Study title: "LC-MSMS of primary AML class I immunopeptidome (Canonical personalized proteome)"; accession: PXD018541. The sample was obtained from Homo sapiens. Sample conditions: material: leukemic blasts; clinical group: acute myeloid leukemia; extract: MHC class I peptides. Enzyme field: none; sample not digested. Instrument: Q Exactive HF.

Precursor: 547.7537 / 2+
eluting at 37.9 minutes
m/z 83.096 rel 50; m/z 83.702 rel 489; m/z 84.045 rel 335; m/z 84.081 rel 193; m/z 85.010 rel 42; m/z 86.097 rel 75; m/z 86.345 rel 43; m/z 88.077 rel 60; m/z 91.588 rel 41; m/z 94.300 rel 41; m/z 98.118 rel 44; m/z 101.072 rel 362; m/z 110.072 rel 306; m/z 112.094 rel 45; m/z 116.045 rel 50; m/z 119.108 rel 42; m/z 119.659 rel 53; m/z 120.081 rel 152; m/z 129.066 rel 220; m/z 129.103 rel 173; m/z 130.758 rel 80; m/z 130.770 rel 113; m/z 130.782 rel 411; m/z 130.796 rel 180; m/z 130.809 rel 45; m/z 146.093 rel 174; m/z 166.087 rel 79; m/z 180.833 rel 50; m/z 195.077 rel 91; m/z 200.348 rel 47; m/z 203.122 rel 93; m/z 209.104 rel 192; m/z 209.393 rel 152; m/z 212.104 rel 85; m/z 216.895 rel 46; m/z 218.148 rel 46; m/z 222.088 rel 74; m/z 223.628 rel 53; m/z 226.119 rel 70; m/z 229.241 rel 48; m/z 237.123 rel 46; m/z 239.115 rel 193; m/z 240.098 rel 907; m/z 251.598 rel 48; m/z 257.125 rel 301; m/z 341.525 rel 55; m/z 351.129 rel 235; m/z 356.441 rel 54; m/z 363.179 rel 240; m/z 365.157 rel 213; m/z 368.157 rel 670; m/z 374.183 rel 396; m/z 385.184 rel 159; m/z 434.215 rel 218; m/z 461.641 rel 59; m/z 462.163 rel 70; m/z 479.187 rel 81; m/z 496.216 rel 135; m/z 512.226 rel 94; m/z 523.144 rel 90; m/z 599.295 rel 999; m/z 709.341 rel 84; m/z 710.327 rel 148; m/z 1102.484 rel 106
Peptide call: [-17.0265]-QQQQPQHAF [0.99]
Formula: C48H67N15O15; Precursor error: -1.1 ppm; Explained intensity: 59%; Bonds covered: 6 of 8; Measured neutral mass: 1093.493 Da; Order taken from the database: Q1-Q2, P5-Q6
Annotated peaks:
ion	m/z
y1	166.087
y2	237.123
y3	374.183
y5	599.295
b2	240.098
b3	368.157
b4	496.216
y6-NH3	710.327
b2-H2O	222.088
b3-NH3	351.129
b4-NH3	479.187
a1	84.045
a2	212.104
HA internal	209.104
QP internal	226.119
QQ internal	257.125
PQH internal	363.179
QQQ internal	385.184
PQHA internal	434.215
imm Q	101.072
imm H	110.072
imm F	120.081